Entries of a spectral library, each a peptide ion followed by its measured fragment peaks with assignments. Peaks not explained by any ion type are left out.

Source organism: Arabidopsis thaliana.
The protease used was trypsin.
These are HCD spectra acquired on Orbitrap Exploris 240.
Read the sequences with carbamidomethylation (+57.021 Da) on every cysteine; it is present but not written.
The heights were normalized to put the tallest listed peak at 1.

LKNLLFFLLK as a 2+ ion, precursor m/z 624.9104
120.081/0.20(F immonium) 129.103/1.00(y1-H2O) 130.087/0.06(y1-NH3) 147.113/0.11(y1) 225.161/0.02(b2-NH3) 242.187/0.10(b2) 260.198/0.06(y2) 339.204/0.02(b3-NH3)
341.220/0.04(int. NLL) 356.230/0.05(b3) 373.281/0.02(y3) 408.230/0.05(int. LFF) 488.289/0.03(int. NLLF) 520.350/0.05(y4) 521.317/0.04(int. LLFF) 568.370/0.07(y9^2+)
667.417/0.08(y5) 780.508/0.08(y6) 876.542/0.02(b7) 893.596/0.06(y7) 989.621/0.03(b8) 1007.633/0.25(y8)
Estimated probability: 99%